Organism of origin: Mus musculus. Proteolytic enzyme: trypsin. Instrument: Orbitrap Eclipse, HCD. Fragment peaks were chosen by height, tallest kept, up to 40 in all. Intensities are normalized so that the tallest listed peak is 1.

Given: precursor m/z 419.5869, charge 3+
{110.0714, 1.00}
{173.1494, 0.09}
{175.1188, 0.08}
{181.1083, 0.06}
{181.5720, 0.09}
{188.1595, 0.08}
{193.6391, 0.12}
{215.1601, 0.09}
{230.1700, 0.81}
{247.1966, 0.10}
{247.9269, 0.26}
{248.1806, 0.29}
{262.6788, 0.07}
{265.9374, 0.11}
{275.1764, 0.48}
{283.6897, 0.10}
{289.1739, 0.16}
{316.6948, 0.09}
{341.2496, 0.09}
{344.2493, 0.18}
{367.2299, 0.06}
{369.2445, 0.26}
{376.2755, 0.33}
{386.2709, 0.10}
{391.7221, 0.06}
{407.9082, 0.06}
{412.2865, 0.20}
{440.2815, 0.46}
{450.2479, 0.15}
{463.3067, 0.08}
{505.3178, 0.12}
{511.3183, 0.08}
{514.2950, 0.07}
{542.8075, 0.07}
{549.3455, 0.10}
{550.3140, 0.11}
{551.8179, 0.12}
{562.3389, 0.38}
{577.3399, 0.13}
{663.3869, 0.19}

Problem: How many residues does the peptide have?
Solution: 7 residues long.

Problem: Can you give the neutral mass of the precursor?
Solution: Applying (m/z − 1.00728) × 3 yields 1255.739 Da.

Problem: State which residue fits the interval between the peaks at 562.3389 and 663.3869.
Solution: Taking the difference yields 101.0480, in agreement with threonine (T), residue mass 101.0477.

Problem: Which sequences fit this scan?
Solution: [+229.1629]-RAHTGEK[+229.1629] (98%)

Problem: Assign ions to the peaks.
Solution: 110.07 -> immonium H, 193.64 -> b1++, 230.17 -> cleaved tag, 289.17 -> b3-NH3++, 376.28 -> y1+, 386.27 -> b1+, 391.72 -> y5-H2O++, 440.28 -> b2-NH3+, 505.32 -> y2+, 562.34 -> y3+, 577.34 -> b3-NH3+, 663.39 -> y4+

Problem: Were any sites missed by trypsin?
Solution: 1 skipped, after R1.